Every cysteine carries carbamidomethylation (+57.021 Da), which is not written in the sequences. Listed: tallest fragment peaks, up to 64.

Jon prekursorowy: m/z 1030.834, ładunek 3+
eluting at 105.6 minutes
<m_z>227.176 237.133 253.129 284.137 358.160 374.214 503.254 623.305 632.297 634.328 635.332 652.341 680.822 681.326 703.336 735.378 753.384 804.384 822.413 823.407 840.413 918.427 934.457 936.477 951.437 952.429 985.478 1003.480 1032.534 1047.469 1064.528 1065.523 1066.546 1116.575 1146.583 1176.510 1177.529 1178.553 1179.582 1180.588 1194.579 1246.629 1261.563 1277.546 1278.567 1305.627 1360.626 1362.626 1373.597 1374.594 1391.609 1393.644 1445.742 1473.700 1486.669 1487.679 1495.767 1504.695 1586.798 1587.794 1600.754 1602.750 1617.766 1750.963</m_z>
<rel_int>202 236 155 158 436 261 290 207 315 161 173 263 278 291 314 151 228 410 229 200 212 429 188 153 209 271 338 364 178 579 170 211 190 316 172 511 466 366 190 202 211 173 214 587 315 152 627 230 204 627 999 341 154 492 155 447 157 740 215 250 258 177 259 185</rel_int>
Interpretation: VHQSTVTSYLEDIILNTEENTAEEQAR (high)
PTMs: none
Calculated monoisotopic mass: 3089.4789 Da
Explained intensity: 69%
Backbone bonds with an ion: 20 of 26
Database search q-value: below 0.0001
Order not fixed by the main ion series: V1-H2, Q3-V6, Q25-R27
Peaks accounted for: 374.214 y3 | 503.254 y4 | 632.297 y5 | 703.336 y6 | 804.384 y7 | 918.427 y8 | 1047.469 y9 | 1176.510 y10 | 1277.546 y11 | 1391.609 y12 | 1504.695 y13 | 1617.766 y14 | 237.133 b2 | 652.341 b6 | 753.384 b7 | 840.413 b8 | 1003.480 b9 | 1116.575 b10 | 623.305 b11(2+) | 1360.626 b12 | 680.822 b12(2+) | 1473.700 b13 | 1586.798 b14 | 1194.579 b21(2+) | 1373.597 y12-H2O | 1374.594 y12-NH3 | 1486.669 y13-H2O | 1487.679 y13-NH3 | 1600.754 y14-NH3 | 634.328 b6-H2O | 735.378 b7-H2O | 822.413 b8-H2O | 985.478 b9-H2O | 227.176 int II | 358.160 int LED | 681.326 b12(2+)+i | 1587.794 b14+i

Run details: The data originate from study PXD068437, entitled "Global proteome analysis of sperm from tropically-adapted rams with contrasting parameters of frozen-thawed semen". The sample derives from Ovis aries. Sample conditions: strain: hair sheep. The protease used was trypsin. Mass spectrometer: Q Exactive Plus.